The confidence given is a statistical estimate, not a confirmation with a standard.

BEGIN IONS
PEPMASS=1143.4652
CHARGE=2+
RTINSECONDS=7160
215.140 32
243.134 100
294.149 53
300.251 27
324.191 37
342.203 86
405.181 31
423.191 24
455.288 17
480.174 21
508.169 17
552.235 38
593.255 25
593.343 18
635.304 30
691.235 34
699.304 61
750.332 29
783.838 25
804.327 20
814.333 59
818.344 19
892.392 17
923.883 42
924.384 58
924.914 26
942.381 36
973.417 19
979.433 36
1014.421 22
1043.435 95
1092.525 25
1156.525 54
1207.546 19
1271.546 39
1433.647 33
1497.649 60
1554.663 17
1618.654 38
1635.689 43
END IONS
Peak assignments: 243.134 is b2 | 1043.435 is y8 | 342.203 is b3 | 699.304 is y5 | 1497.649 is y12 | 814.333 is y6 | 924.384 is y7-18 | 1156.525 is y9 | 294.149 is y2 | 923.883 is y15-98^2 | 1271.546 is y10 | 552.235 is y4 | 324.191 is b3-18 | 942.381 is y7 | 979.433 is y8-64 | 1433.647 is y12-64 | 215.140 is a2 | 405.181 is y3-18 | 635.304 is y5-64 | 750.332 is y6-64 | 1092.525 is y9-64 | 783.838 is y13-98^2 | 423.191 is y3 | 1207.546 is y10-64 | 973.417 is y16-98^2 | 455.288 is b4
Match: ELVLS(+79.97)S(+79.97)PEDLTQDFEEM(+15.99)K
Posterior probability: 99%
Close rivals: none
Formula: C91H146N20O42P2S
Theoretical neutral mass: 2284.9099 Da
Matched intensity: 77%
Backbone bonds with an ion: 13 of 17
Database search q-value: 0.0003
Protein: Microtubule-associated protein 1A (MAP1A, P78559)
Location: 522-539
Taxon: Homo sapiens
Residues whose order the peaks leave open: E1-L2, P7-E8, M17-K18

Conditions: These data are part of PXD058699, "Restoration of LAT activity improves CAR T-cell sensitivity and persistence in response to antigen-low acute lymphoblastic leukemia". Material from Homo sapiens was analysed. Experimental condition: strain: Jurkat (CD22BBz CAR clone) co-incubated with NALM6; material: cells; time: 15 min co-incubation; extract: phosphopeptides (TiO2 and Fe-NTA enrichment); fraction: high pH fraction 5. The protease used was trypsin. Mass spectrometer: Q Exactive HF-X. Fragmentation method: HCD.